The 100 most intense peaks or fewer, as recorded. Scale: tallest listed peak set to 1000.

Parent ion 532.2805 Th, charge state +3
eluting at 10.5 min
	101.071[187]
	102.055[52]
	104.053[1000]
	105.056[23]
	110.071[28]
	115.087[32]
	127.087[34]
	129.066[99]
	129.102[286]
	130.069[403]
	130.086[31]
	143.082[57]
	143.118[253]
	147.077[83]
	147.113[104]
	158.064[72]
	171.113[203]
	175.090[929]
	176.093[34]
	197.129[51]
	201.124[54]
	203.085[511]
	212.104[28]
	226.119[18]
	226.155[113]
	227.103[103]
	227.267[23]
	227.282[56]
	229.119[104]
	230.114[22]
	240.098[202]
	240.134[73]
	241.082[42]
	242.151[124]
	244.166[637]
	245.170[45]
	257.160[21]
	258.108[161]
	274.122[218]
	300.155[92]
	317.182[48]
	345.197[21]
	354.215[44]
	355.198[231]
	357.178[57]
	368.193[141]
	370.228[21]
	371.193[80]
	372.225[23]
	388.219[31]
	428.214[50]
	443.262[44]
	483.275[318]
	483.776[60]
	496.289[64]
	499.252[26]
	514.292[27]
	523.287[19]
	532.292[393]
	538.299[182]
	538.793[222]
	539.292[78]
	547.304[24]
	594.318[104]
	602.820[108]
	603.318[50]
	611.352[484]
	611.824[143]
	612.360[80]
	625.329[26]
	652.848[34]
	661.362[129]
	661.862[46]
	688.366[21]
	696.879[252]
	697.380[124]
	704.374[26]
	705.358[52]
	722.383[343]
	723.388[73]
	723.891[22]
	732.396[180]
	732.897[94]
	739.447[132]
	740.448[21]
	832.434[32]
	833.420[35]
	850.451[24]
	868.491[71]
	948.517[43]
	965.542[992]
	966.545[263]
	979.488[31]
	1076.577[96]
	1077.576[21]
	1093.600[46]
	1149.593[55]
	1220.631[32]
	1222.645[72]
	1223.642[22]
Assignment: MAAVEQPEKPAAQPK [0.99]
Modifications: none
Theoretical neutral mass: 1593.8185 Da
Mass error: +0.7 ppm
Explained intensity: 82%
Cleavages seen: 13 of 14
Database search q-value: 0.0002
Measured neutral mass: 1593.820 Da
Cleavage: one end was not made by the enzyme
Order taken from the database: P10-A11
Fragment matches:
  101.071 imm(Q)
  102.055 imm(E)
  104.053 imm(M)
  105.056 imm(M) iso1
  115.087 AA-CO internal
  129.102 y1-H2O
  130.086 y1-NH3
  143.082 AA internal
  143.118 AV-CO internal
  147.113 y1
  171.113 AV internal
  175.090 a2
  176.093 a2 iso1
  201.124 VE-CO internal
  203.085 b2
  226.119 QP internal
  226.155 y2-H2O
  227.103 PE internal
  229.119 VE internal
  230.114 EQ-CO internal
  240.098 EQ-H2O internal
  240.134 PAA internal
  242.151 AAV internal
  244.166 y2
  245.170 y2 iso1
  258.108 EQ internal
  274.122 b3
  300.155 AVE internal
  354.215 y3-H2O
  355.198 y3-NH3
  357.178 VEQ internal
  368.193 PAAQ internal
  370.228 y7^2
  371.193 AAVE internal
  372.225 y3
  428.214 AVEQ internal
  443.262 y4
  483.275 y9^2
  483.776 y9^2 iso1
  523.287 PEKPA internal
  538.299 y10-H2O^2
  538.793 y10-NH3^2
  539.292 y10-NH3^2 iso1
  547.304 y10^2
  602.820 y11-H2O^2
  603.318 y11-H2O^2 iso1
  611.352 y6
  611.824 y11^2
  612.360 y6 iso1
  652.848 y12-NH3^2
  661.362 y12^2
  661.862 y12^2 iso1
  688.366 y13-NH3^2
  696.879 y13^2
  697.380 y13^2 iso1
  732.396 y14^2
  732.897 y14^2 iso1
  739.447 y7
  740.448 y7 iso1
  868.491 y8
  948.517 y9-NH3
  965.542 y9
  966.545 y9 iso1
  1076.577 y10-NH3
  1077.576 y10-NH3 iso1
  1093.600 y10
  1222.645 y11
  1223.642 y11 iso1

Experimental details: The digesting enzyme was trypsin. MS/MS fragmentation: HCD.